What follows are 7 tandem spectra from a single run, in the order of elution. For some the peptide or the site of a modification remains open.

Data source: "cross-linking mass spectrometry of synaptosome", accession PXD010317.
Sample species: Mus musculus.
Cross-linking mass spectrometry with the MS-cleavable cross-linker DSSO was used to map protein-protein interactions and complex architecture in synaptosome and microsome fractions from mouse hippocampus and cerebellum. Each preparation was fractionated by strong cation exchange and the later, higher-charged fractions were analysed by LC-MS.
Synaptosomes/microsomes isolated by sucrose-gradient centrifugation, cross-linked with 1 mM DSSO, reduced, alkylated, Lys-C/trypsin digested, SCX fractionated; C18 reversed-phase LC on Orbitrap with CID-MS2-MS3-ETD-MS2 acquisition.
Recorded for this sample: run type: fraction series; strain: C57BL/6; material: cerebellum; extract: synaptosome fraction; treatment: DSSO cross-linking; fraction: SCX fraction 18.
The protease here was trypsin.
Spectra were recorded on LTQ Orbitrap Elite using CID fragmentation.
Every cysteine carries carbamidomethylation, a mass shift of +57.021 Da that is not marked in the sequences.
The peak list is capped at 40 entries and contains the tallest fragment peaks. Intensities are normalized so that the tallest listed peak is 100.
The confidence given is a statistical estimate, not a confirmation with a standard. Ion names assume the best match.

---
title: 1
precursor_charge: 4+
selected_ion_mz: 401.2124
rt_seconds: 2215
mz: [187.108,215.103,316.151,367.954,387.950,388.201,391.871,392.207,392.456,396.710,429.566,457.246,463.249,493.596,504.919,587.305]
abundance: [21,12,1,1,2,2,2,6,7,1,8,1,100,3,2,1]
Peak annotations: 187.108 a(2) | 215.103 b(2) | 316.151 b(3) | 391.871 y(10)+++ | 396.710 precursor-H2O++++ | 429.566 y(11)+++ | 463.249 y(12)+++ | 587.305 y(10)++
Best candidate: DVTLEASRENSKPR, probability 0.60

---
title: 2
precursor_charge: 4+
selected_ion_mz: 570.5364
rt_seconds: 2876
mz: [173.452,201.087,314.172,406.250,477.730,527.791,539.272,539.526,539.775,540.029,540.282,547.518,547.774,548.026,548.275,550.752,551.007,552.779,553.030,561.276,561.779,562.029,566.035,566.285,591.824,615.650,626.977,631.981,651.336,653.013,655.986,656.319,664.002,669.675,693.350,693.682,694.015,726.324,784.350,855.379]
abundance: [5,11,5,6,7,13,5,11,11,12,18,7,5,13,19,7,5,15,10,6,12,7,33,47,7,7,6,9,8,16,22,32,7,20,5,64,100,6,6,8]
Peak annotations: 406.250 y(8)++ | 527.791 y(11)++ | 566.035 precursor-H2O++++ | 566.285 precursor-NH3++++ | 591.824 y(13)++ | 631.981 y(21)+++ | 694.015 y(23)+++ | 726.324 b(17)-NH3++
Best candidate: QAEGGERGSGPAGAGGEAPAALRGR, probability 0.60

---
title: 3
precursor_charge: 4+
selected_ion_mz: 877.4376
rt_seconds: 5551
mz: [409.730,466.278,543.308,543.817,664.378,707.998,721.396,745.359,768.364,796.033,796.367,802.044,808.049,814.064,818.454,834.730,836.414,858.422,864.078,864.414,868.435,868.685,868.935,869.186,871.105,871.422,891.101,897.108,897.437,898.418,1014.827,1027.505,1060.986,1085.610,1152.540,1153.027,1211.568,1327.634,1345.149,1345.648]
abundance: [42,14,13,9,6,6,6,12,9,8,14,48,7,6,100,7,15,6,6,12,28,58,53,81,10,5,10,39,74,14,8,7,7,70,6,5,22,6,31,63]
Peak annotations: 409.730 y(8)++ | 466.278 y(4) | 543.308 y(11)++ | 664.378 y(6) | 721.396 y(7) | 745.359 b(21)+++ | 808.049 b(23)+++ | 818.454 y(8) | 864.078 b(25)+++ | 864.414 b(25)+++ isotope | 897.108 b(26)+++ | 897.437 b(26)+++ isotope | 1060.986 b(20)++ | 1085.610 y(11) | 1152.540 b(22)-NH3++ | 1211.568 b(23)++ | 1345.149 b(26)++ | 1345.648 b(26)++ isotope
Best candidate: LQRDRDFEDPYSGGPSASAALSTPAVPGPTPPPR, probability 0.60

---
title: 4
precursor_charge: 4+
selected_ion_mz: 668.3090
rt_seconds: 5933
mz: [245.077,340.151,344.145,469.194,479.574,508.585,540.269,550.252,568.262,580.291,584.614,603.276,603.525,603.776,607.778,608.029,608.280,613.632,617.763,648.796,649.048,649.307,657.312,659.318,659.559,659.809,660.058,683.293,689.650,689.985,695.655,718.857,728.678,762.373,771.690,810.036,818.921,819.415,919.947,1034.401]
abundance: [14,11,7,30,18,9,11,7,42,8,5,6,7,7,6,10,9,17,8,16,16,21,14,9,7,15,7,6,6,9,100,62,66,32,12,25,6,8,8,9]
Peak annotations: 245.077 DE internal | 340.151 b(3)-H2O | 344.145 DEV internal | 469.194 b(4)-H2O | 479.574 y(11)+++ | 508.585 y(12)+++ | 568.262 b(5)-H2O | 607.778 y(20)++++ | 608.029 y(20)++++ isotope | 608.280 y(20)++++ 2nd isotope | 613.632 y(15)+++ | 657.312 y(16)+++ | 683.293 b(6)-H2O | 695.655 y(17)+++ | 718.857 y(11)++ | 728.678 y(18)+++ | 762.373 y(12)++ | 771.690 y(19)+++ | 810.036 y(20)+++ | 818.921 y(13)++ | 819.415 y(13)++ isotope | 919.947 y(15)++ | 1034.401 b(9)
Best candidate: ELDEVDMSDLSPEEQWRVEHAR, probability 0.90
Elemental formula: C112H172N32O42S
Calculated mass: 2669.2028 Da

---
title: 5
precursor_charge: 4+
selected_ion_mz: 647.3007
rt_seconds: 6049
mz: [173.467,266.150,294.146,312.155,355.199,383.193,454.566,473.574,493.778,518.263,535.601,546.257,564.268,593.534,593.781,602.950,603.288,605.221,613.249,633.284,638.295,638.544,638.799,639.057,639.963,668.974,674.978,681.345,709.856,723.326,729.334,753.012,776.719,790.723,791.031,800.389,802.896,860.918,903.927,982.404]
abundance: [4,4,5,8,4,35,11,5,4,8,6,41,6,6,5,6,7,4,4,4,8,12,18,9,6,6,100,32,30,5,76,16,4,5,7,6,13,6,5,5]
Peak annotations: 312.155 b(3)-H2O | 355.199 GPSL internal | 383.193 b(4)-H2O | 454.566 y(11)+++ | 473.574 y(12)+++ | 535.601 y(13)+++ | 546.257 b(5)-H2O | 564.268 b(5) | 602.950 y(15)+++ | 603.288 y(15)+++ isotope | 633.284 b(6)-H2O | 674.978 y(17)+++ | 681.345 y(11)++ | 709.856 y(12)++ | 729.334 y(18)+++ | 753.012 y(19)+++ | 802.896 y(13)++ | 903.927 y(15)++ | 982.404 b(9)
Best candidate: ESLAYSESDWGPSLDDYDRRPK, probability 0.90
Elemental formula: C112H164N30O41
Calculated mass: 2585.1670 Da

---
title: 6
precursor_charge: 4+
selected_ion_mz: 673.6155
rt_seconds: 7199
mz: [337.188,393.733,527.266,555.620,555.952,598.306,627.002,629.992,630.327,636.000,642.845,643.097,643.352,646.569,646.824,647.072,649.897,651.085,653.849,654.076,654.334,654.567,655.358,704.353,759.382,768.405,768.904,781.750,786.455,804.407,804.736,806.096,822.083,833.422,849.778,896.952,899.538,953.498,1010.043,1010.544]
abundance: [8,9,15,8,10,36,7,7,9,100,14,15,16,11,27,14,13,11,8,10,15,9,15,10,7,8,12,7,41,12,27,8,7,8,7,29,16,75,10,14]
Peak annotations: 337.188 y(6)++ | 393.733 y(7)++ | 527.266 PNLAM internal | 555.620 b(15)+++ | 555.952 b(15)+++ isotope | 598.306 b(16)+++ | 636.000 b(17)+++ | 642.845 y(11)++ | 643.352 y(11)++ isotope | 653.849 b(12)++ | 768.405 b(14)++ | 768.904 b(14)++ isotope | 781.750 b(21)+++ | 786.455 y(7) | 896.952 b(16)++ | 899.538 y(8) | 953.498 b(17)++ | 1010.043 b(18)++ | 1010.544 b(18)++ isotope
Best candidate: VGHFDPVTRSPLTQEQLIPNLAMK, probability 0.90
Elemental formula: C120H195N33O35S
Calculated mass: 2690.4214 Da

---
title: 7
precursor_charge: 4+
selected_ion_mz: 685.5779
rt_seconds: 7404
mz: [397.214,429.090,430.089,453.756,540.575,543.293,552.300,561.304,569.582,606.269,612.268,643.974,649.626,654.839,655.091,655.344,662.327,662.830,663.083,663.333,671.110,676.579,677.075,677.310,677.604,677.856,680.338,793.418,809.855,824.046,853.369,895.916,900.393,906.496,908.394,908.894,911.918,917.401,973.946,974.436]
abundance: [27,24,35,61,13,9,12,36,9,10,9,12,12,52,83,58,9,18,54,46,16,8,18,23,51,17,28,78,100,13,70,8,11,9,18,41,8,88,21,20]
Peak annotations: 397.214 b(8)++ | 453.756 b(9)++ | 552.300 b(11)-H2O++ | 561.304 b(11)++ | 649.626 y(17)+++ | 662.327 b(7)-H2O | 680.338 b(7) | 793.418 b(8) | 809.855 y(14)++ | 853.369 y(15)++ | 906.496 b(9) | 908.394 y(16)-H2O++ | 908.894 y(16)-NH3++ | 917.401 y(16)++ | 973.946 y(17)++ | 974.436 b(18)-NH3++
Best candidate: GHSEVVAILQSPGDWMCPVNKGDDK, probability 0.60